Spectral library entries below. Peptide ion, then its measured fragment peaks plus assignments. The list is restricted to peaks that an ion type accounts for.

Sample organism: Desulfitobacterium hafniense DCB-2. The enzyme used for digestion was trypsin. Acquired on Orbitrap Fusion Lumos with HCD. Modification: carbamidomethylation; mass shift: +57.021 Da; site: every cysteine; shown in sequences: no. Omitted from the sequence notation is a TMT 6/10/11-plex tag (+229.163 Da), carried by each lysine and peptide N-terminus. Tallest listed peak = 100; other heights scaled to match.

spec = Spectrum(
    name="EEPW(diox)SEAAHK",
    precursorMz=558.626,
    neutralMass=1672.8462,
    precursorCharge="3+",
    MZ=np.array([102.055,110.072,181.109,199.072,209.104,217.083,230.171,257.172,288.120,292.691,316.130,328.210,331.219,359.214,376.277,460.262,488.258,513.337,584.374,585.309,593.810,594.310,655.412,775.385,784.455,803.380,862.417,871.486,872.401,890.412,991.459,1001.444,1019.455,1062.496,1063.503,1090.492,1133.534,1161.529]),
    I=np.array([13,41,3,9,7,11,55,72,4,15,9,9,7,24,100,13,78,77,42,6,6,6,23,8,4,43,13,7,18,23,12,6,40,4,5,24,3,12]),
    annotation=["Imm-E","Imm-H","internal AH-CO","internal SE-H2O","internal AH","internal SE","cleaved tag","y(2)++","internal SEA","y(3)++","internal PW(diox)","y(4)++","a(1)","b(1)","y(1)","a(2)","b(2)","y(2)","y(3)","b(3)","y(8)++","y(8)++ iso1","y(4)","a(4)","y(5)","b(4)","a(5)","y(6)","b(5)-H2O","b(5)","a(6)","b(6)-H2O","b(6)","a(7)","a(7) iso1","b(7)","a(8)","b(8)"]
)
Assignment confidence: strong

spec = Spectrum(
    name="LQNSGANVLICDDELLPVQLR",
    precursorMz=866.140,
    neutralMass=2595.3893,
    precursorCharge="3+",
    MZ=np.array([133.043,169.134,175.119,197.129,230.171,276.066,325.189,343.256,358.163,391.093,416.263,471.315,520.138,595.358,612.385,672.392,725.469,729.411,772.453,800.449,838.555,886.501,914.492,967.596,985.565,1013.562,1082.626,1126.647,1197.653,1211.737,1239.730,1357.681,1470.762]),
    I=np.array([10,10,19,9,33,14,15,8,7,26,9,16,8,16,89,13,23,28,8,39,20,10,100,16,14,60,14,38,13,9,28,21,13]),
    annotation=["Imm-C(cam)","internal PV-CO","y(1)","internal PV","cleaved tag","internal CD","internal PVQ","b(1)","internal DEL","internal CDD","y(3)","b(2)","internal CDDE","y(5)-NH3","y(5)","b(4)","y(6)","b(5)","a(6)","b(6)","y(7)","a(7)","b(7)","y(8)","a(8)","b(8)","y(9)","b(9)","y(10)","a(10)","b(10)","y(11)","y(12)"]
)
Assignment confidence: very strong

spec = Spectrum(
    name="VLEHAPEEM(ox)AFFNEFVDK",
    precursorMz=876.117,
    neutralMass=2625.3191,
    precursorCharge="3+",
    MZ=np.array([110.072,120.081,199.108,219.080,227.103,230.171,244.093,259.075,262.119,277.086,301.245,329.240,354.717,356.146,376.277,390.236,391.162,414.330,438.762,442.324,491.305,503.182,503.284,543.373,567.805,571.367,574.220,590.373,641.323,676.842,680.432,708.427,737.442,751.469,779.464,848.474,866.486,963.503,977.565,980.529,1005.559,1106.608,1110.576,1127.597,1134.603,1274.666]),
    I=np.array([21,23,14,4,27,64,6,5,6,4,13,31,43,32,71,24,9,3,6,30,41,16,21,13,36,100,9,32,30,13,32,90,31,17,98,8,13,5,3,21,8,4,3,17,7,7]),
    annotation=["Imm-H","Imm-F","internal PE-CO","internal M(ox)A","internal PE","cleaved tag","internal NE","internal EM(ox)-H2O","internal FN","internal EM(ox)","a(1)","b(1)","b(4)++","internal PEE","y(1)","b(5)++","internal FNE","a(2)","b(6)++","b(2)","y(2)","internal PEEM(ox)","b(7)++","a(3)","b(8)++","b(3)","internal PEEM(ox)A","y(3)","b(9)++","b(10)++","a(4)","b(4)","y(4)","a(5)","b(5)","y(5)-H2O","y(5)","y(6)-NH3","a(7)","y(6)","b(7)","a(8)","y(7)-NH3","y(7)","b(8)","y(8)"]
)
Assignment confidence: very strong